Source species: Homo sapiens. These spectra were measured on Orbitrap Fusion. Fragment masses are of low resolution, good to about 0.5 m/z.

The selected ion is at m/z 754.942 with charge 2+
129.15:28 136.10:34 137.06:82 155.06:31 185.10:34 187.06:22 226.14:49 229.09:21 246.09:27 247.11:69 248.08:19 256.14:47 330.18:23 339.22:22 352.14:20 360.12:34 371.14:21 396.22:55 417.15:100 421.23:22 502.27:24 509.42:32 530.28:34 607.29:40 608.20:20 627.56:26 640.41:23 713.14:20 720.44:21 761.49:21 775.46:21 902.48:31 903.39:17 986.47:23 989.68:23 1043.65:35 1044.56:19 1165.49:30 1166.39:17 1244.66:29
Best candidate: K(+8.01)QSNPLLIHVDTK(+8.01) - 99%
Chemical formula: C54[13C]12H113N15[15N]4O20; Monoisotopic mass: 1507.8693 Da; Bonds covered: 9 of 12; From protein: Prolyl endopeptidase (PREP, P48147); Position in protein: 665-677; Organism: Homo sapiens; Neutral mass: 1507.869 Da; Residues whose order the peaks leave open: K1-Q2, P5-L6, H9-V10
Fragment matches: 155.06 = y1 | 256.14 = y2 | 371.14 = y3 | 607.29 = y5 | 720.44 = y6 | 417.15 = y7++ | 1043.65 = y9 | 1244.66 = y11 | 352.14 = b3 | 902.48 = b8 | 627.56 = b11++ | 137.06 = y1-H2O | 247.11 = b2-H2O | 608.20 = y5 13C | 903.39 = b8 13C | 1044.56 = y9 13C